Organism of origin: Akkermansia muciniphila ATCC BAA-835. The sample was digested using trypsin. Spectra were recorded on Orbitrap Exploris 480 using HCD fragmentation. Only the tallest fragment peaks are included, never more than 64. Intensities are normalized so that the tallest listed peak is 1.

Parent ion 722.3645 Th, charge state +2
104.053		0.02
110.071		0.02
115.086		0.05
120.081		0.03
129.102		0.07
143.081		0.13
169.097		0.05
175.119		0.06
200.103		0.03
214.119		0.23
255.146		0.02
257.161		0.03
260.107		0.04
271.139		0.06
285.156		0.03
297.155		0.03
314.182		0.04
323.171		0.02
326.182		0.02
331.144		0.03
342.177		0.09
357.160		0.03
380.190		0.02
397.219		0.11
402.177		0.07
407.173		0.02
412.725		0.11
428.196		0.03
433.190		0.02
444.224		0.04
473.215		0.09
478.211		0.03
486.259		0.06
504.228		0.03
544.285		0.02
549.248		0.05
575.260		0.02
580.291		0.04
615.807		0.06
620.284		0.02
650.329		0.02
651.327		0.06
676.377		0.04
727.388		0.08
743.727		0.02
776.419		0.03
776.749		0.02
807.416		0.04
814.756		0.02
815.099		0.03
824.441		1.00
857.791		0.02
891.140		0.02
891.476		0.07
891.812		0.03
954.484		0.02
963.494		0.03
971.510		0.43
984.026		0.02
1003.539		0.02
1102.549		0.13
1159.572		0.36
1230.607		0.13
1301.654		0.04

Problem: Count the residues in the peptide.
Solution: Peptide length = 14 residues.

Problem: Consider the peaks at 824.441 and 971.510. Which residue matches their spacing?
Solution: Observed difference: 147.069. Matching residue: phenylalanine (F). Residue mass: 147.068.

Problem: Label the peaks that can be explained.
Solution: 104.053 M immonium, 115.086 a2, 120.081 F immonium, 143.081 b2, 175.119 y1, 200.103 internal AAG, 214.119 b3, 257.161 a4, 260.107 internal AGM, 271.139 internal AAAG, 285.156 b4, 314.182 a5, 331.144 internal AAGM, 342.177 b5, 407.173 internal AGMF, 412.725 y7 2+, 433.190 internal GMFP, 473.215 b6, 486.259 y8 2+, 580.291 y10 2+, 615.807 y11 2+, 620.284 b7, 650.329 internal PGGYFK, 651.327 y12 2+, 727.388 y6, 807.416 y7-NH3, 824.441 y7, 954.484 y8-NH3, 971.510 y8, 1102.549 y9, 1159.572 y10, 1230.607 y11, 1301.654 y12

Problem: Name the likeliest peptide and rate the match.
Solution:
1) AAAAGMFPGGYFKR (very strong, 99%)

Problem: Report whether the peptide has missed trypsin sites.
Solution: Number missed: 1, directly after K13.

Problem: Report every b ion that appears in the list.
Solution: b2, b3, b4, b5, b6 and b7.

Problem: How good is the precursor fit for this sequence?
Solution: Referenced to the computed m/z of 722.3637, the error is +1.1 ppm.

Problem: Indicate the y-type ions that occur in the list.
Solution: y1, y6, y7, y8, y9, y10, y11 and y12.